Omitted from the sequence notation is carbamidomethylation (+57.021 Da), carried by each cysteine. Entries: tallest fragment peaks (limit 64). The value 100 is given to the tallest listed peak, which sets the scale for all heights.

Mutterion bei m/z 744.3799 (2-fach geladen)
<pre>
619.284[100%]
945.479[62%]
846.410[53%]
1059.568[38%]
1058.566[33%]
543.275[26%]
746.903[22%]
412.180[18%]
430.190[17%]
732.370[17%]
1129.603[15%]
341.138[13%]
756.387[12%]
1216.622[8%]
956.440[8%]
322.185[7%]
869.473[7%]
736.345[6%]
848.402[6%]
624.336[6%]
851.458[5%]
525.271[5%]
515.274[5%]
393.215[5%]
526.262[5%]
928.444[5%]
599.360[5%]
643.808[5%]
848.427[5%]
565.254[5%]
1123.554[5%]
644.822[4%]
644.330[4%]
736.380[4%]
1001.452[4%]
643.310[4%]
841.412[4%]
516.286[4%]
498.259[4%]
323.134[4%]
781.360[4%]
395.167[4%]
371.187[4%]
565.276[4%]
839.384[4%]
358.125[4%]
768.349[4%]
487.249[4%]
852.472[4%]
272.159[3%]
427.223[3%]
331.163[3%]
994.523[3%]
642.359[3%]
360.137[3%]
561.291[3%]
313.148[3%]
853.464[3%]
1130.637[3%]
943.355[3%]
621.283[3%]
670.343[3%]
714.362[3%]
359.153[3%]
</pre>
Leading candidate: EAASAIVNLPGCSAK, probability 0.99
Modifications: only the fixed ones
Elemental formula: C62H106N18O22S
Calculated mass: 1486.7450 Da
Precursor error: +0.2 ppm
Intensity explained: 68%
Bond coverage: 8 of 14
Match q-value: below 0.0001
From protein: Coatomer subunit gamma-1 (COPG1, Q9Y678)
Residues: 269-283
Precursor neutral mass: 1486.745 Da
Peptide ends: one end was not made by the enzyme
Residues the ladder does not order: E1-A2, P10-K15
Annotation: SAI internal 272.159; b4 359.153; b5-H2O 412.180; b5 430.190; b6-H2O 525.271; b6 543.275; y6 619.284; b7-H2O 624.336; y13²⁺ 644.330; y7-H2O 714.362; y7 732.370; b8 756.387; y8 846.410; b9-H2O 851.458; b9 869.473; y9-NH3 928.444; y9 945.479; y10 1058.566; y10 isotope 1059.568; y11 1129.603; y12 1216.622

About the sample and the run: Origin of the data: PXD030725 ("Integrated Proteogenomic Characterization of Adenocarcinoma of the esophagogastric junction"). Origin (species): Homo sapiens. Conditions of this sample: material: esophagogastric junction tissue. Proteolysis was carried out with trypsin. Instrument for these spectra: autoflex.